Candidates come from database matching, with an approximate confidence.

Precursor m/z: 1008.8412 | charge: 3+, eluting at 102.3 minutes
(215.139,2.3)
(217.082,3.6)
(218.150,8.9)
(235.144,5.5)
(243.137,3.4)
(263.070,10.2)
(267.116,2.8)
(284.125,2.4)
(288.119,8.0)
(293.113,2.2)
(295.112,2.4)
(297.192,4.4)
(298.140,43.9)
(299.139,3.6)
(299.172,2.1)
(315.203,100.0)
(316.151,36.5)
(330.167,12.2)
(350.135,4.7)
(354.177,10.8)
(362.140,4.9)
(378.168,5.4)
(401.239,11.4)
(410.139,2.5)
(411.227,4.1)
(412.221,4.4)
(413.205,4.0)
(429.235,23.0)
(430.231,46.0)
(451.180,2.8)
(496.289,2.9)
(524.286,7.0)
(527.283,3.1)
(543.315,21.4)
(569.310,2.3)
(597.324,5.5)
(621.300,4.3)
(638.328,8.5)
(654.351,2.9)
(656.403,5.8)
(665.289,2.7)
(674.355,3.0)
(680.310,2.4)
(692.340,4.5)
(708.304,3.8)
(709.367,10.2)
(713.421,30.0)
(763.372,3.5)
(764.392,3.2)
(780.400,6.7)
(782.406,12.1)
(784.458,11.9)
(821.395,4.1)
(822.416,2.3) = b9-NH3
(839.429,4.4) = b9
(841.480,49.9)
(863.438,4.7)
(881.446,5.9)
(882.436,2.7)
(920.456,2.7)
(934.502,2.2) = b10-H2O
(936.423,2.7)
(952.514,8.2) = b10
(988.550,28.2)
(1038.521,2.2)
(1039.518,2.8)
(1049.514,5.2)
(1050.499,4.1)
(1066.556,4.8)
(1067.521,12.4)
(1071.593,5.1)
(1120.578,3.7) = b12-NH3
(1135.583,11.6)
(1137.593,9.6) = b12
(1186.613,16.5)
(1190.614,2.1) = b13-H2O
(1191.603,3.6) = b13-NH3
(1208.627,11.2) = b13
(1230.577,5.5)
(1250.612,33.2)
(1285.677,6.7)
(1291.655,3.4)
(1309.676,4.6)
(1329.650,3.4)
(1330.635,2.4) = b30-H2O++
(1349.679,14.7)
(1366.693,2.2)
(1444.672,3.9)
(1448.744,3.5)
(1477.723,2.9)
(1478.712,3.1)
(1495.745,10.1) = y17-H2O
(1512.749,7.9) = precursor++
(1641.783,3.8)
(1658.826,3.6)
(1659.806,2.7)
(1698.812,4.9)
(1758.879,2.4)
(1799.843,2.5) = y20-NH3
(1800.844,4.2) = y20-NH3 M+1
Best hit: VGEPTGAARLANAM[Oxidation]VGALGGDGGALTPGEAATR, 60%
Observed mass: 3023.502 Da

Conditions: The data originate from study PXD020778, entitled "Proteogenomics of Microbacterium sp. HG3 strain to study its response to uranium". The sample under study is from Microbacterium sp. Proteins were proteolysed with trypsin. The experiment used Q Exactive HF as its mass spectrometer.